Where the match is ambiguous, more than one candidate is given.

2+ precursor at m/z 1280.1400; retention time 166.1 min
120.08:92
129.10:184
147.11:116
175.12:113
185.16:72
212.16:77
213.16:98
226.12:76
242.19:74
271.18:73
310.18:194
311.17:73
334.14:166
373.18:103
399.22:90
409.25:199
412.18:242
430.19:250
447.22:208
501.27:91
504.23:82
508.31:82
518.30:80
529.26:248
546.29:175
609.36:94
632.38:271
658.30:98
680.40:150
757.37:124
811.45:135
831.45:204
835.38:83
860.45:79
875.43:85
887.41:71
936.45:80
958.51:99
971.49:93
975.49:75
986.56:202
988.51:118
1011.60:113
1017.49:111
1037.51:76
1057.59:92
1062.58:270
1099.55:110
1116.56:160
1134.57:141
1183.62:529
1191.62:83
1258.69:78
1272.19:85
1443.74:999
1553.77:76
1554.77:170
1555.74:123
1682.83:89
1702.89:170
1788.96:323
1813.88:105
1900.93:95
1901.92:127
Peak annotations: 147.11: y1, 310.18: y2, 409.25: y3, 508.31: y4, 609.36: y5, 680.40: y6, 811.45: y7, 958.51: y8, 1183.62: y10, 1443.74: y12, 1813.88: y15, 1900.93: y16, 213.16: b2, 399.22: b4, 546.29: b5, 860.45: b8, 988.51: b9, 1116.56: b10, 129.10: y1-H2O, 1553.77: y13-H2O, 1554.77: y13-NH3, 1682.83: y14-NH3, 971.49: b9-NH3, 1099.55: b10-NH3, 185.16: a2, 242.19: a3, 518.30: a5, 226.12: int. QP, 334.14: int. GEF, 447.22: int. IGEF, 504.23: int. PQFM, 120.08: Imm-F, 1901.92: y16 isotope
Proposed peptide: VIGEFLSNQQPYPQFMATVVYK, 90%
PTMs: none | Formula: C120H179N27O33S | Error: -8.8 ppm | Share of listed intensity explained: 55% | Protein: Huntingtin (HTT, P42858) | Measured neutral mass: 2558.265 Da

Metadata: Source species: Homo sapiens. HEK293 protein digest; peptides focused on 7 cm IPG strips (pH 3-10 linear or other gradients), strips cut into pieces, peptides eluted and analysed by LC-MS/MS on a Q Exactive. Conditions of this sample: run type: fraction series; strain: HEK293; material: cells; dose: 250 µg peptide; fraction: 05. The protein sample was treated with trypsin for digestion. Ion dissociation was performed by HCD.